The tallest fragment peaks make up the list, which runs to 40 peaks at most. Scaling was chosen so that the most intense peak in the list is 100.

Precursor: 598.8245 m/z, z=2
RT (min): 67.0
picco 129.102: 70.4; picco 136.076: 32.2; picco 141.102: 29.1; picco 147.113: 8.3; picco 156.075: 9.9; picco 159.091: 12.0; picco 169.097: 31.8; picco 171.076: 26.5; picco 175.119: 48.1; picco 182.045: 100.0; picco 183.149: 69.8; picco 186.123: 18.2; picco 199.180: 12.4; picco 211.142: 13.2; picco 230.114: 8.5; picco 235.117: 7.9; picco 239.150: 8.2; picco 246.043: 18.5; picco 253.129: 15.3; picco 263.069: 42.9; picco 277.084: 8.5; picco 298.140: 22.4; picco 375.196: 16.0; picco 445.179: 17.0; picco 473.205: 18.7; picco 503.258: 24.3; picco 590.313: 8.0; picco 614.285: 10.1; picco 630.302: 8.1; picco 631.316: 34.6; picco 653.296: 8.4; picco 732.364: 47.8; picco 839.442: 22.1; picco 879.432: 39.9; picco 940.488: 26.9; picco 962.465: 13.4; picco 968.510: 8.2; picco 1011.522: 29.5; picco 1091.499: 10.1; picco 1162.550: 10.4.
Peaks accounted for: 175.119 = y1; 839.442 = y7; 940.488 = y8; 1011.522 = y9; 186.123 = b2; 169.097 = b2-NH3; 239.150 = b3-H2O; 503.258 = b10-NH3++; 590.313 = prec-NH3++; 230.114 = ATG internal
Best hit: GKATGFLEFAR (prob. 90%)
Mods: none; Monoisotopic mass: 1195.6350 Da; Error: -0.4 ppm; Backbone bonds with an ion: 4 of 10; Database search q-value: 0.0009; Protein: Glutamate synthase, 4Fe-4S protein, small subunit (gltD, Q1LI92); Organism: Cupriavidus metallidurans; Precursor neutral mass: 1195.634 Da; Stretches of unproven order: G1-K2, G5-A10

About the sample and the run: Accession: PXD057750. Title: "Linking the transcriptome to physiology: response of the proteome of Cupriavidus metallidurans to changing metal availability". Species sampled: Cupriavidus metallidurans CH34. Sample details: medium: Tris-buffered mineral salt medium with sodium gluconate. Digestion: trypsin. Measured on Orbitrap Exploris 480 (HCD).